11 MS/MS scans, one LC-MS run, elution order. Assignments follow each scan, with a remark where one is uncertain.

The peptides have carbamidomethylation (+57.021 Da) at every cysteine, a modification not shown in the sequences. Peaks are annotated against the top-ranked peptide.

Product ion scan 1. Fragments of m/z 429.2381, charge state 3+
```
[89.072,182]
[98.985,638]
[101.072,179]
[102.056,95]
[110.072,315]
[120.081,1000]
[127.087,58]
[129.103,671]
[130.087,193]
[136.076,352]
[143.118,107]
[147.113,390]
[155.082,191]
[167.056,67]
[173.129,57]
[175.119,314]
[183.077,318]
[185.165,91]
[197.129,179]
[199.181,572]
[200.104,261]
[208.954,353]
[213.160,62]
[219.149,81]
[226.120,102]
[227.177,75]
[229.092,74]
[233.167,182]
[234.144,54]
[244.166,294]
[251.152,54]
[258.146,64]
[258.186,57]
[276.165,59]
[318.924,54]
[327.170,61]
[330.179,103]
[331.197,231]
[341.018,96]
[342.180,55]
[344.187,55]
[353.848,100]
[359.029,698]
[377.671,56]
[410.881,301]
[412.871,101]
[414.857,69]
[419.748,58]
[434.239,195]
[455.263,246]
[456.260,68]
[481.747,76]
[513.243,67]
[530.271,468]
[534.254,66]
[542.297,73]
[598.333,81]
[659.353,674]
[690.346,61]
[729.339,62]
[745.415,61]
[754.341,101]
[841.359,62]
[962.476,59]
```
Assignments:
147.113 → y1
234.144 → y2
331.197 → y3
962.476 → y9
481.747 → y9 2+
530.271 → y10 2+
353.848 → y10 3+
227.177 → b2
129.103 → y1-H2O
130.087 → y1-NH3
199.181 → a2
102.056 → imm E
Leading candidate: IIPGSKEETPSK
Match confidence: 0.90
PTMs: none | Elemental formula: C56H96N14O20 | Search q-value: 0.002 | Taxon: Homo sapiens | Precursor neutral mass: 1284.692 Da | Order not shown by the fragments: G4-T9

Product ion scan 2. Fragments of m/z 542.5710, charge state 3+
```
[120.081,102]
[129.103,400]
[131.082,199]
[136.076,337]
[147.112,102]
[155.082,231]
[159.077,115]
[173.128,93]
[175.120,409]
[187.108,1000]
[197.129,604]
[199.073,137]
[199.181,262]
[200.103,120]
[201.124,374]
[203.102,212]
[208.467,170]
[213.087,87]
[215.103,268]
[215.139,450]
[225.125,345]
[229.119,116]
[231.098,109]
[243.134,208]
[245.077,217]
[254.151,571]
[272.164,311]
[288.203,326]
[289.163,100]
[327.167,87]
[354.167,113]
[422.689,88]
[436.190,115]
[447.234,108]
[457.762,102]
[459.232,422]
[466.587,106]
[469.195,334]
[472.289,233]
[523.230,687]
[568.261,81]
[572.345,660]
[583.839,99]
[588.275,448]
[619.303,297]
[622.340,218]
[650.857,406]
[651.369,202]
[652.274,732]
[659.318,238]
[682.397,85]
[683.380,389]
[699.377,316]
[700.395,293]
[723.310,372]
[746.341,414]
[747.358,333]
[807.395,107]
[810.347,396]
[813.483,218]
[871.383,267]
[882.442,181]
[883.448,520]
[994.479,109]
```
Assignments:
175.120 → y1
289.163 → y2
523.230 → y4
652.274 → y5
723.310 → y6
810.347 → y7
243.134 → b2
459.232 → y4-CH4SO
588.275 → y5-CH4SO
746.341 → y7-CH4SO
225.125 → b2-H2O
354.167 → b3-H2O
469.195 → b4-H2O
568.261 → b5-H2O
215.139 → a2
Leading candidate: ELEDVTESAESM[Oxidation]NR
Match confidence: 0.99
PTMs: oxidation on M12 | Elemental formula: C63H104N18O30S | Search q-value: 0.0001 | Taxon: Homo sapiens | Precursor neutral mass: 1624.691 Da | Order not shown by the fragments: E1-L2, E3-E7, S11-M12

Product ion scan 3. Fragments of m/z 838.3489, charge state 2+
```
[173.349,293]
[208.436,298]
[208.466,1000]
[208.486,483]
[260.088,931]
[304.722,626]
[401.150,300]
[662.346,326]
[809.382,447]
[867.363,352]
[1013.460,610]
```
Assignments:
662.346 → y6
809.382 → y7
1013.460 → y9
401.150 → b4-H2O
260.088 → internal-SGD
Leading candidate: [Gln->pyro-Glu]-QYSGDEGFM[Oxidation]TQNTAK
Match confidence: 0.60
Precursor neutral mass: 1674.683 Da

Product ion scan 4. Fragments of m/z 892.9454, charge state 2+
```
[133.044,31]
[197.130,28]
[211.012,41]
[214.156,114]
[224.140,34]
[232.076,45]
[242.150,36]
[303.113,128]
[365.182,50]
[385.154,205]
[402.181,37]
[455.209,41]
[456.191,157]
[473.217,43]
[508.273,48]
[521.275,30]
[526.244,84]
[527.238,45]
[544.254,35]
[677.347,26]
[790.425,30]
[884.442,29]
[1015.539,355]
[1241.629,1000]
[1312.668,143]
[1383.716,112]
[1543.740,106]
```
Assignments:
677.347 → y5
790.425 → y6
1015.539 → y8
508.273 → y8 2+
1241.629 → y10
1312.668 → y11
1383.716 → y12
1543.740 → y13
242.150 → b2
402.181 → b3
473.217 → b4
544.254 → b5
224.140 → b2-H2O
385.154 → b3-NH3
455.209 → b4-H2O
456.191 → b4-NH3
526.244 → b5-H2O
214.156 → a2
884.442 → precursor-NH3 2+
232.076 → internal-CA
303.113 → internal-CAA
133.044 → imm C(cam)
Leading candidate: QLCAAPEPQLCLQTR
Match confidence: 0.99
PTMs: only the fixed ones | Elemental formula: C74H125N23O24S2 | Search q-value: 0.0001 | Taxon: Homo sapiens | Precursor neutral mass: 1783.876 Da | Order not shown by the fragments: Q1-L2, P6-E7, P8-Q9, C11-R15

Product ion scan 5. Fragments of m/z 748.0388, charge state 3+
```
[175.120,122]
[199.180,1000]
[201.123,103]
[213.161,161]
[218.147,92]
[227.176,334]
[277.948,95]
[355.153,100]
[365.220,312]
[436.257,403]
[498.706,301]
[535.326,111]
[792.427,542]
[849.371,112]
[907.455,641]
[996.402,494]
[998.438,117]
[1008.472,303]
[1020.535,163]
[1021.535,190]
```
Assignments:
365.220 → y3
436.257 → y4
535.326 → y5
792.427 → y8
907.455 → y9
1020.535 → y10
1008.472 → y20 2+
227.176 → b2
201.123 → y2-NH3
199.180 → a2
1021.535 → y10 isotope
Leading candidate: LLPSANHSDSAELDGAEVAFAK
Match confidence: 0.90
PTMs: none | Elemental formula: C97H152N26O35 | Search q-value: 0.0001 | Taxon: Homo sapiens | Precursor neutral mass: 2241.095 Da | Order not shown by the fragments: P3-E12, G15-E17, F20-K22

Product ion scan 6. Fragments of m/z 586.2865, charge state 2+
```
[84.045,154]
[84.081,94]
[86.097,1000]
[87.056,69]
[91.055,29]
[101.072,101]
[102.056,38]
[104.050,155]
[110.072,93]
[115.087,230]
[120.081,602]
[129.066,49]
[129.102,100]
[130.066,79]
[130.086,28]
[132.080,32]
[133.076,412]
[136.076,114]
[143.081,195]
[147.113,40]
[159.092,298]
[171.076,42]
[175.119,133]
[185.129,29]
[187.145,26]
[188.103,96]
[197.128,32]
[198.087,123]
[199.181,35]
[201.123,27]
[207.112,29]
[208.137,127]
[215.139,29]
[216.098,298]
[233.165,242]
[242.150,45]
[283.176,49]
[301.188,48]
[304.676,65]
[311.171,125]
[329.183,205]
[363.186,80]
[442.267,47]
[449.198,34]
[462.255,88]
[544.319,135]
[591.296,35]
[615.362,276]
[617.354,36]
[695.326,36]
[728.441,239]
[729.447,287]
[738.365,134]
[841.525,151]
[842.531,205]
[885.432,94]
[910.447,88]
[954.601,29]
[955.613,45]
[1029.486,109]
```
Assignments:
147.113 → y1
462.255 → y4
591.296 → y5
738.365 → y6
885.432 → y7
1029.486 → y9
143.081 → b2
129.102 → y1-H2O
130.086 → y1-NH3
115.087 → a2
198.087 → internal-AGS-H2O
216.098 → internal-AGS
84.045 → imm E-H2O
84.081 → imm K-NH3
86.097 → imm L/I
102.056 → imm E
120.081 → imm F
Leading candidate: AAGSFFEDLSK
Match confidence: 0.99
PTMs: none | Elemental formula: C53H78N12O18 | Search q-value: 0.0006 | Taxon: Homo sapiens | Precursor neutral mass: 1170.558 Da | Order not shown by the fragments: G3-S4, D8-S10

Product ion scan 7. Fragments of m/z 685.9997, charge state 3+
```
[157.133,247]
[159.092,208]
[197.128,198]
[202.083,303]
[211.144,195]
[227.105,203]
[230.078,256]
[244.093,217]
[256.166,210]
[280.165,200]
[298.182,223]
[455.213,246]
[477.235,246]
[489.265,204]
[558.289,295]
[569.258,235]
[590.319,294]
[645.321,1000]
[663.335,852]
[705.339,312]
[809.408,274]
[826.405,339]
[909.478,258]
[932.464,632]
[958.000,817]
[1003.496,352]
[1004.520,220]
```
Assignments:
477.235 → y4
590.319 → y5
705.339 → y6
932.464 → y8
1003.496 → y9
230.078 → b2
569.258 → b5
202.083 → a2
455.213 → internal-DPEL
Leading candidate: NDPELDQQLANLDLNSEK
Match confidence: 0.90
PTMs: none | Elemental formula: C85H138N24O35 | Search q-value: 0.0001 | Taxon: Homo sapiens | Precursor neutral mass: 2054.977 Da | Order not shown by the fragments: N1-D2, P3-L5, D6-L9, N11-L12, N15-K18

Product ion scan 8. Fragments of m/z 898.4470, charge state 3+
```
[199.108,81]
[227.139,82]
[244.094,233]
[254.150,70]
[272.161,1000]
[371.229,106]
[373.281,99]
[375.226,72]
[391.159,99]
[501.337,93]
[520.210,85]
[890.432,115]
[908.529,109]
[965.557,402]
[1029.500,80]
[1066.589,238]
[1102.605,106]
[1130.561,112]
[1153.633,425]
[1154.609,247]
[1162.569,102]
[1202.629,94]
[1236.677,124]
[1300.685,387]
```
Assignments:
373.281 → y3
501.337 → y4
908.529 → y9
965.557 → y10
1066.589 → y11
1153.633 → y12
1300.685 → y13
272.161 → b3
371.229 → b4
890.432 → b9
1236.677 → y13-CH4SO
254.150 → b3-H2O
244.094 → internal-DQ
391.159 → internal-FDQ
Leading candidate: TGLVSDM[Oxidation]GIFDQIM[Oxidation]STGGGGHVQLLK
Match confidence: 0.90
PTMs: oxidation on M7 and oxidation on M14 | Elemental formula: C115H189N31O39S2 | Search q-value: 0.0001 | Taxon: Homo sapiens | Precursor neutral mass: 2692.319 Da | Order not shown by the fragments: T1-L3, S5-I9, F10-I13, G18-V22, L24-K26

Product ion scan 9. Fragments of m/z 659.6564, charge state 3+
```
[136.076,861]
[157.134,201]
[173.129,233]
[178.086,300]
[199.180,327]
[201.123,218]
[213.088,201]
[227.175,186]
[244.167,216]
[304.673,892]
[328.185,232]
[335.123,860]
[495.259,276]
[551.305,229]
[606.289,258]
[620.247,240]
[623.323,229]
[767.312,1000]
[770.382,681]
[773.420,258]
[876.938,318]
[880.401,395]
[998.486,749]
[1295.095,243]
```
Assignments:
495.259 → y4
623.323 → y5
770.382 → y6
998.486 → y8
620.247 → b5
767.312 → b6
880.401 → b7
606.289 → y5-NH3
328.185 → internal-IVD
136.076 → imm Y
Leading candidate: M[Oxidation]RNDSFIVDLFQGQYK
Match confidence: 0.90
PTMs: oxidation on M1 | Elemental formula: C88H133N23O27S | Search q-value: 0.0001 | Taxon: Homo sapiens | Precursor neutral mass: 1975.947 Da | Order not shown by the fragments: M1-S5, D9-L10, G13-K16

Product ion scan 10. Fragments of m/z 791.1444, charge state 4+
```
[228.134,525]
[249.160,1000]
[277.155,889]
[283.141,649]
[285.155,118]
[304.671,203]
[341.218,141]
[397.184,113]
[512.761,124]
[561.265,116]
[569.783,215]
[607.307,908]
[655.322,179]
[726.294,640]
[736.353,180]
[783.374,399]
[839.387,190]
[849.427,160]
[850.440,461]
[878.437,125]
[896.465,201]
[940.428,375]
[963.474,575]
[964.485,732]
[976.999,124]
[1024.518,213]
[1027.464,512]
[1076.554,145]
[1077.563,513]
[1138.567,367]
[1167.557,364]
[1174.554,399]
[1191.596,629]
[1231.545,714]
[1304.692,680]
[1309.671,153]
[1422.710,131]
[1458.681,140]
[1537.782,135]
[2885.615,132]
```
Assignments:
726.294 → y6
839.387 → y7
940.428 → y8
1027.464 → y9
1231.545 → y11
1458.681 → y13
655.322 → b5
783.374 → b6
896.465 → b7
1024.518 → b8
512.761 → b8 2+
1138.567 → b9
569.783 → b9 2+
1167.557 → y11-CH4SO
878.437 → b7-H2O
561.265 → b9-NH3 2+
283.141 → internal-NPA
285.155 → internal-NLG
397.184 → internal-NPAN
Leading candidate: FQEHLQLQNLGINPANIGFSTLTM[Oxidation]ESDK
Match confidence: 0.90
PTMs: oxidation on M24 | Elemental formula: C138H217N37O46S | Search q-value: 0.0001 | Taxon: Homo sapiens | Precursor neutral mass: 3160.548 Da | Order not shown by the fragments: F1-L5, L10-A15, N16-I17, G18-F19, T23-K28

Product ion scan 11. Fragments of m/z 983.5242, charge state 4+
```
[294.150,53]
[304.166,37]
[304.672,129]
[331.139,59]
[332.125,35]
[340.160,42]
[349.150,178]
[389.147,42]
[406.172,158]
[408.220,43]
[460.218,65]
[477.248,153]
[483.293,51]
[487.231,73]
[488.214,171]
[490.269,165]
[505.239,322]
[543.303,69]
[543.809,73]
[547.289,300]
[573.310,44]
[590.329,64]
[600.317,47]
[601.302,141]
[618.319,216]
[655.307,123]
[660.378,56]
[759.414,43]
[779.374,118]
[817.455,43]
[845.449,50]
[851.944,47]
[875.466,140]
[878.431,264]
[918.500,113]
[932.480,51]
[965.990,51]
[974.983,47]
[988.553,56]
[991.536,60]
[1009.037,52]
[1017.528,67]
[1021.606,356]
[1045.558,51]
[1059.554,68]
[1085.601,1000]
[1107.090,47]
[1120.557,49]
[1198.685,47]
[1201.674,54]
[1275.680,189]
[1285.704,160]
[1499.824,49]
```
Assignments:
294.150 → y2
490.269 → y4
547.289 → y5
660.378 → y6
875.466 → y8
988.553 → y9
1085.601 → y10
543.303 → y10 2+
1198.685 → y11
1285.704 → y12
1499.824 → y14
349.150 → b3
406.172 → b4
505.239 → b5
618.319 → b6
483.293 → y5-CH4SO
1021.606 → y10-CH4SO
331.139 → b3-H2O
332.125 → b3-NH3
389.147 → b4-NH3
487.231 → b5-H2O
488.214 → b5-NH3
600.317 → b6-H2O
601.302 → b6-NH3
759.414 → b15-H2O 2+
477.248 → a5
590.329 → a6
304.166 → internal-FGV
340.160 → internal-PNQ
655.307 → internal-PNQSID
543.809 → y10 2+ isotope
Leading candidate: NSFGVIPSTPLAIHTPLM[Oxidation]PNQSIDVSLPLNTLGPVM[Oxidation]K
Match confidence: 0.90
PTMs: oxidation on M18 and oxidation on M36 | Elemental formula: C176H288N44O53S2 | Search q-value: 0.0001 | Taxon: Homo sapiens | Precursor neutral mass: 3930.068 Da | Order not shown by the fragments: N1-F3, P7-I23, D24-V25, N30-T31, P34-V35, M36-K37

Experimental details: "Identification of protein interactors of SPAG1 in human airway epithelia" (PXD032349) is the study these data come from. The origin of the sample is Homo sapiens. The digest was prepared with trypsin. The instrument in this experiment was Q Exactive HF; ions were fragmented by HCD.